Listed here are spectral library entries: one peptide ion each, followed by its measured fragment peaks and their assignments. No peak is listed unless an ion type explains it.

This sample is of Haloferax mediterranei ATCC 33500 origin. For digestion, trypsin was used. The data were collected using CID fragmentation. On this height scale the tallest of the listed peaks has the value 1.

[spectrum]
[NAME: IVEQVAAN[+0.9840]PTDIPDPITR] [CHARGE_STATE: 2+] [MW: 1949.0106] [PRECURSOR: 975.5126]
70.0656, 0.23 (Imm-P)
86.0956, 0.23 (Imm-L/I)
175.1181, 0.23 (y(1))
185.1630, 0.20 (a(2))
470.2581, 0.48 (b(4))
486.3053, 0.40 (y(4))
552.3053, 0.19 (b(5)-NH3)
569.3362, 0.30 (b(5))
640.3604, 0.27 (b(6))
698.3795, 1.00 (y(6))
711.4058, 0.19 (b(7))
804.9260, 0.15 (y(15)^2)
1124.5912, 0.52 (y(10))
1239.6112, 0.30 (y(11))
1252.6281, 0.21 (b(12))
1310.6560, 0.17 (y(12))
1381.7024, 0.39 (y(13))
Estimated confidence: 99%

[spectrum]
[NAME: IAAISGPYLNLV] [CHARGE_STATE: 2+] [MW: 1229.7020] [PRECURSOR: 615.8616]
70.0629, 0.04 (Imm-P)
72.0796, 0.28 (Imm-V)
86.0957, 1.00 (Imm-L/I)
118.0863, 0.09 (y(1))
143.0800, 0.04 (AA internal)
185.1269, 0.12 (b(2))
201.1215, 0.06 (IS internal)
231.1693, 0.10 (y(2))
256.1656, 0.06 (b(3))
341.2545, 0.06 (a(4))
369.2469, 0.06 (b(4))
456.2770, 0.04 (b(5))
773.4220, 0.06 (b(8))
775.4396, 0.04 (y(7))
1000.5476, 0.10 (b(10))
Estimated confidence: 99%